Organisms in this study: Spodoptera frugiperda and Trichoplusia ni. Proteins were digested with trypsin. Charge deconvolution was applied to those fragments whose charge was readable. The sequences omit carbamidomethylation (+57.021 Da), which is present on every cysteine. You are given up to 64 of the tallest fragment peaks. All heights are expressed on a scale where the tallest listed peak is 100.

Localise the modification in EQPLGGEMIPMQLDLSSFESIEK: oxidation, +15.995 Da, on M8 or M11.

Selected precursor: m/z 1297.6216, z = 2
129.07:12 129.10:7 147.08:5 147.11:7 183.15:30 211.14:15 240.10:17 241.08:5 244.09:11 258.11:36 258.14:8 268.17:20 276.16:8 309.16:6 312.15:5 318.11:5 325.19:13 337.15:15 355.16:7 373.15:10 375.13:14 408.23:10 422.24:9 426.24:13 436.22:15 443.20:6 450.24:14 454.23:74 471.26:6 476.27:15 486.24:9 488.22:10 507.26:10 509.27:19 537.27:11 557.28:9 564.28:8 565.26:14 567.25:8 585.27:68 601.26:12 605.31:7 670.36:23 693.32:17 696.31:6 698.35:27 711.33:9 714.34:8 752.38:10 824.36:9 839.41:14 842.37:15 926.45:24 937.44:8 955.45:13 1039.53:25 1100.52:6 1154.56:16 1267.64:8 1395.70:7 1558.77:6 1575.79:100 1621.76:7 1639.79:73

The site is M11, that is, EQPLGGEMIPM(+15.99)QLDLSSFESIEK. The observation of b8 at 842.37, b9 at 955.45 and y14 at 1639.79 is consistent with M11 and inconsistent with M8.

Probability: 99%
Annotated peaks: {"1575.79": "y14-64", "454.23": "int. PLGGE", "1639.79": "y14", "585.27": "int. PLGGEM", "258.11": "b2", "183.15": "int. PL-28", "698.35": "y12^2", "1039.53": "y9", "926.45": "y8", "268.17": "int. PLG", "693.32": "b7-18", "240.10": "b2-18", "1154.56": "y10", "476.27": "y4", "211.14": "int. PL", "337.15": "b3-18", "842.37": "b8", "375.13": "int. GGEM", "450.24": "b4-18", "565.26": "b6-17", "839.41": "y7", "955.45": "b9", "325.19": "int. PLGG", "601.26": "int. PM(+15.99)QLD", "244.09": "int. GGE", "373.15": "int. PM(+15.99)Q", "752.38": "y6", "507.26": "b5-18", "711.33": "b7", "486.24": "int. IPM(+15.99)Q", "824.36": "b8-18", "276.16": "y2", "1267.64": "y11", "564.28": "b6-18", "937.44": "b9-18", "258.14": "y2-18", "355.16": "b3", "605.31": "y5", "147.11": "y1", "129.10": "y1-18", "1395.70": "y12", "1621.76": "y14-18", "318.11": "int. GEM", "241.08": "b2-17"}